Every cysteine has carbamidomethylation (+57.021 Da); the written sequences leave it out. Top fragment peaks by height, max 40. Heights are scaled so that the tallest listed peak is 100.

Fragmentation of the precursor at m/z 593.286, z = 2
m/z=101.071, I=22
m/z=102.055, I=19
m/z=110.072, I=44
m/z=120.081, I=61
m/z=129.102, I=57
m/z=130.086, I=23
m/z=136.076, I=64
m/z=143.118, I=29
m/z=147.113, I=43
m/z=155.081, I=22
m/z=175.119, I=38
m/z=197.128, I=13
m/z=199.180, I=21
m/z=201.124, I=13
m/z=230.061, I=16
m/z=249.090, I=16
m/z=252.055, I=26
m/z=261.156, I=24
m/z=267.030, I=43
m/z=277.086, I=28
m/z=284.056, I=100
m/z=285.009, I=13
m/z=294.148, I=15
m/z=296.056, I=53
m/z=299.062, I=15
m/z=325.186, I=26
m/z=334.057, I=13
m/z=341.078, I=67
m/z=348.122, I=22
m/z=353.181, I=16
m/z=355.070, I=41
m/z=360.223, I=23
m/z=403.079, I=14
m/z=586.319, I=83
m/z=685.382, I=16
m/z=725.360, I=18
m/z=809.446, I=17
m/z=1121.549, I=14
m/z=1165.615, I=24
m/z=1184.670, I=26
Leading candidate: M[+15.9949]EALGQFVM[+15.9949]K - 99%
Intensity explained: 26%; Cleavages seen: 5 of 9; Source protein: Guanine nucleotide-binding protein subunit beta-5b (gnb5b, Q6PBY0); Location: 87-96; Neutral mass: 1184.557 Da; Residues whose order the peaks leave open: M1-E2, G5-V8
Peak identities:
101.071: immonium Q
102.055: immonium E
120.081: immonium F
129.102: y1-H2O
130.086: y1-NH3
147.113: y1
249.090: a2
277.086: b2
294.148: y2
348.122: b3
725.360: y6

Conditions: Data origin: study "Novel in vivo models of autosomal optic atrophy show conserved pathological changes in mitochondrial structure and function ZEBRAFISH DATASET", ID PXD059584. organism=Danio rerio. Experimental condition: material: larval heads. Protease: trypsin. Mass spectrometer: Q Exactive. Note that fragments of known charge are reported as if singly charged.